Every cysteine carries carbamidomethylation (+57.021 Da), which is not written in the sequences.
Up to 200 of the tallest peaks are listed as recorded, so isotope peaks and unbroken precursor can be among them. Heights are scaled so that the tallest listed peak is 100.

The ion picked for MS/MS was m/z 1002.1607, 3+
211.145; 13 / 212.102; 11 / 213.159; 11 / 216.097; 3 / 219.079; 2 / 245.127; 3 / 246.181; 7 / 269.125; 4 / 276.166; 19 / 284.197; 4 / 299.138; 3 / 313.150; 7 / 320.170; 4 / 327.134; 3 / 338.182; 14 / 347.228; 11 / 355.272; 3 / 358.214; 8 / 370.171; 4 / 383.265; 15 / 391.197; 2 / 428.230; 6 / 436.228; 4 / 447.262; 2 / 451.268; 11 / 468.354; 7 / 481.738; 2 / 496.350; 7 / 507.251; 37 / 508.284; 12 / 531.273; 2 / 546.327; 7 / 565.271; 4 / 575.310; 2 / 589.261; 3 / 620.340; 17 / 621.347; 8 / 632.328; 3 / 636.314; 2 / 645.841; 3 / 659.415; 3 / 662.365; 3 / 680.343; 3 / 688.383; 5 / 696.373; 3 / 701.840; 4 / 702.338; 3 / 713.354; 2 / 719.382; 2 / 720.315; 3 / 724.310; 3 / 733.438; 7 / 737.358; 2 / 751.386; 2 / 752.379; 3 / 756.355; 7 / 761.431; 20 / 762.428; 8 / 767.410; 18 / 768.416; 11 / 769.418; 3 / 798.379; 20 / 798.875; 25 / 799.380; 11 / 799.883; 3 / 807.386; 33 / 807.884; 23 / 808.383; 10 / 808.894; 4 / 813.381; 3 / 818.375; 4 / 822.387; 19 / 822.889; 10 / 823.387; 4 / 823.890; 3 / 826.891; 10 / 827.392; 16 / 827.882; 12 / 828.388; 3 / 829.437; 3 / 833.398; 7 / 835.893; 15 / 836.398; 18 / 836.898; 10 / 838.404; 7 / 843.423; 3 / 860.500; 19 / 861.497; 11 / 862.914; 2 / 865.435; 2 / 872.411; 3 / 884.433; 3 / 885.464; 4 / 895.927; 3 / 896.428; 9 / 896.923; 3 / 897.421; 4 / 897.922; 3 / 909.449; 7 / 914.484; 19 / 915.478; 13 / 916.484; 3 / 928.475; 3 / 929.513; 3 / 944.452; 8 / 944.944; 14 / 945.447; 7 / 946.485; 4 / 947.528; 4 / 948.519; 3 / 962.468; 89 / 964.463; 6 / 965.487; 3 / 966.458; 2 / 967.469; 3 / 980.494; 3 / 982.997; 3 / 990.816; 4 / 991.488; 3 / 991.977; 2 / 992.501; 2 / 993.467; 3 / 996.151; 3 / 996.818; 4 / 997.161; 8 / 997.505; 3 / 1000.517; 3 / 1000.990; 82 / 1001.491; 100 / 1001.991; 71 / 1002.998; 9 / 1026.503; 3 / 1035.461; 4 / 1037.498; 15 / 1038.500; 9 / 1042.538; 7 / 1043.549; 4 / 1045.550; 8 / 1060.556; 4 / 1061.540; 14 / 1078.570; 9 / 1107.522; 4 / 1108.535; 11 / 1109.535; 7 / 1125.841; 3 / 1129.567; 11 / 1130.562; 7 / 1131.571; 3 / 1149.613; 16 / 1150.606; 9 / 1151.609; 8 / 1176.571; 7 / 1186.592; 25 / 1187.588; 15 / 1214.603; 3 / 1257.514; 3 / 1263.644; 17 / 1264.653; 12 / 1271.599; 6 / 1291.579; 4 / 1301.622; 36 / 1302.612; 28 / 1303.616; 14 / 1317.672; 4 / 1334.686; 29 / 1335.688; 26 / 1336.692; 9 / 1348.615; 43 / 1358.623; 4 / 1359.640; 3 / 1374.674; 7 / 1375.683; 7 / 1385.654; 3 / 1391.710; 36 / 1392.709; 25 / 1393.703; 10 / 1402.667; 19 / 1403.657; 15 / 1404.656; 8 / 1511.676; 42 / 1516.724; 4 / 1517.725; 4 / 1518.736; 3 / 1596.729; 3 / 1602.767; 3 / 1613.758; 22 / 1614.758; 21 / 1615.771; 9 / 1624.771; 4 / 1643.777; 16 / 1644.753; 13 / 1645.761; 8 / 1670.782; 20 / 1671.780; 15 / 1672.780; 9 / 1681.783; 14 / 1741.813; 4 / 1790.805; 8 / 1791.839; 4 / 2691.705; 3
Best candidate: LSHLGPGVVSMANAGPNTN[Deamidated]GSQFFICTVK
Certainty: 0.99
Modified residues: deamidation on N19; Chemical formula: C131H206N36O41S2; Calculated mass: 3003.4583 Da; Precursor mass error: +0.7 ppm; Matched intensity: 47%; Cleavages seen: 25 of 28; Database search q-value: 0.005; Source protein: Peptidyl-prolyl cis-trans isomerase (GSMUA_77770.1, A0A804I5X6); Residues: 171-199
Peak assignments: 212.102 is int. PN, 216.097 is int. NT, 219.079 is int. SM, 245.127 is y4-18^2, 246.181 is y2, 269.125 is int. GPN, 313.150 is int. PNT, 320.170 is b3-18, 338.182 is b3, 347.228 is y3, 370.171 is int. GPNT, 451.268 is b4, 507.251 is y4, 508.284 is b5, 575.310 is b12^2, 620.340 is y5, 621.347 is y5 isotope, 632.328 is b13^2, 662.365 is b7, 701.840 is y12^2, 702.338 is y12^2 isotope, 733.438 is a8, 761.431 is b8, 762.428 is b8 isotope, 767.410 is y6, 768.416 is y6 isotope, 769.418 is y6 2nd isotope, 798.379 is y14-18^2, 798.875 is y14-17^2, 799.380 is y14-17^2 isotope, 799.883 is y14-17^2 2nd isotope, 807.386 is y14^2, 807.884 is y14^2 isotope, 808.383 is y14^2 2nd isotope, 826.891 is y15-18^2, 827.392 is y15-17^2, 835.893 is y15^2, 836.398 is y15^2 isotope, 836.898 is y15^2 2nd isotope, 843.423 is b18-18^2, 860.500 is b9, 861.497 is b9 isotope, 914.484 is y7, 929.513 is b10-18, 947.528 is b10, 964.463 is y28^3, 996.151 is precursor-18^3, 1037.498 is b22-17^2, 1042.538 is y8, 1043.549 is y8 isotope, 1060.556 is b11-18, 1078.570 is b11, 1129.567 is y9, 1130.562 is y9 isotope, 1131.571 is y9 2nd isotope, 1149.613 is b12, 1186.592 is y10, 1187.588 is y10 isotope, 1263.644 is b13, 1264.653 is b13 isotope, 1301.622 is y11, 1317.672 is b14-17, 1334.686 is b14, 1335.688 is b14 isotope, 1336.692 is b14 2nd isotope, 1374.674 is b15-17, 1375.683 is b15-17 isotope, 1385.654 is y12-17, 1391.710 is b15, 1392.709 is b15 isotope, 1393.703 is b15 2nd isotope, 1402.667 is y12, 1516.724 is y13, 1517.725 is y13 isotope, 1518.736 is y13 2nd isotope, 1596.729 is y14-17, 1613.758 is y14, 1614.758 is y14 isotope, 1615.771 is y14 2nd isotope, 1670.782 is y15, 1671.780 is y15 isotope, 1672.780 is y15 2nd isotope, 1741.813 is y16

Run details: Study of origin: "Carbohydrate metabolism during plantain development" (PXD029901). Taxonomy: Musa AAB Group. The protease here was trypsin. Source instrument: Q Exactive.